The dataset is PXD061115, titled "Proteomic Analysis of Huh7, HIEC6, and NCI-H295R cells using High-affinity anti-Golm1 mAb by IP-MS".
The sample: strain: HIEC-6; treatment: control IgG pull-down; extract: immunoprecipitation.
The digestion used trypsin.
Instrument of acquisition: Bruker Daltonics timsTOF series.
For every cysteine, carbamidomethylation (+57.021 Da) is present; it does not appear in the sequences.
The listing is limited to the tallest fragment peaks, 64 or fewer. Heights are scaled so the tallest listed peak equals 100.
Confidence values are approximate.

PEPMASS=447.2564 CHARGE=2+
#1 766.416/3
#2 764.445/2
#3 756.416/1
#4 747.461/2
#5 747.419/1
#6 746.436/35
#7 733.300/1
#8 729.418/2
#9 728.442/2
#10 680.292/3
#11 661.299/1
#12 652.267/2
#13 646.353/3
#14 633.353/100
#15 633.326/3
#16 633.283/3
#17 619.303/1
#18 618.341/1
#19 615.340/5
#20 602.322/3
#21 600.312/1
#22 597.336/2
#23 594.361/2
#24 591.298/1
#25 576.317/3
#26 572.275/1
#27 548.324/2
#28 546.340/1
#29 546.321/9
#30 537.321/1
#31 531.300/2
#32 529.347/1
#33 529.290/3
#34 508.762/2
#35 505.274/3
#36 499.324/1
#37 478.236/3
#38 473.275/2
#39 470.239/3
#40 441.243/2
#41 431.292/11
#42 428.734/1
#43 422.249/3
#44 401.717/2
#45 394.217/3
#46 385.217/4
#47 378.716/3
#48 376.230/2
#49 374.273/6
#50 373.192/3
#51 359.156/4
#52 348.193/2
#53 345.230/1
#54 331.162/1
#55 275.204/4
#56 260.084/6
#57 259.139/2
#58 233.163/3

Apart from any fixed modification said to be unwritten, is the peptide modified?
No, none.

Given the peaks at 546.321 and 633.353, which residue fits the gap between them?
The two peaks differ by 87.032; this matches serine (S), residue mass 87.032.

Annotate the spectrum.
- a2+, 233.16
- int. SDG, 260.08
- y2+, 275.20
- b3+, 348.19
- int. SDGV, 359.16
- y3+, 374.27
- y4+, 431.29
- y5-NH3+, 529.29
- y5+, 546.32
- y6-H2O+, 615.34
- b6+, 619.30
- y6+, 633.35
- y7-NH3+, 729.42
- y7+, 746.44

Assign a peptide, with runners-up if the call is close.
FISDGVKK (confidence 0.99)

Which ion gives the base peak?
The signal at m/z 633.353 corresponds to y6+, namely the last 6 residues (SDGVKK), charge 1+.